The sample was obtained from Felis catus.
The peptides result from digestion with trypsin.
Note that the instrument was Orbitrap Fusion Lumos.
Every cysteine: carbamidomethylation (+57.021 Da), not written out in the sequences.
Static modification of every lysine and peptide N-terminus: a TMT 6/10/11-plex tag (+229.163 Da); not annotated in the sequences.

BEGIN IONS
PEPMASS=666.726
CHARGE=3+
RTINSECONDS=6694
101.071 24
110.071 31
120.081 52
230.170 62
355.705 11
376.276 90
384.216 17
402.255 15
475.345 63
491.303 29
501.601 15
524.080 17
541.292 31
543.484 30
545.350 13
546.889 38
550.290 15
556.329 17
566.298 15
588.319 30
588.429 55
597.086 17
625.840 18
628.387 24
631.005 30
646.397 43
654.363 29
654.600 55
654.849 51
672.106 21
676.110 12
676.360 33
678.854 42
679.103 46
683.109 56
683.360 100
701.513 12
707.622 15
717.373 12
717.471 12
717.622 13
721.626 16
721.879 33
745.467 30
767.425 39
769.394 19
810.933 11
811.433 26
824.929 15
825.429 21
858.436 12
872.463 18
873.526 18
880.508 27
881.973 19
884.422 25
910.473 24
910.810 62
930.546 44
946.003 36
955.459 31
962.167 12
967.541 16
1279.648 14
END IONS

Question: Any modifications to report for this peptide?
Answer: Negative.

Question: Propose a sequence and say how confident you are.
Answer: ATPGPGGLSGGESLLVK
Assignment confidence: very strong, 99%
Other contenders: none

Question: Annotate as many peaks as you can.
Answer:
- 230.170: tag ion
- 376.276: y1+
- 402.255: b2+
- 475.345: y2+
- 556.329: b4+
- 588.429: y3+
- 701.513: y4+
- 767.425: b7+
- 880.508: b8+
- 967.541: b9+
- 1279.648: b13-H2O+

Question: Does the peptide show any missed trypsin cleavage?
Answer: No.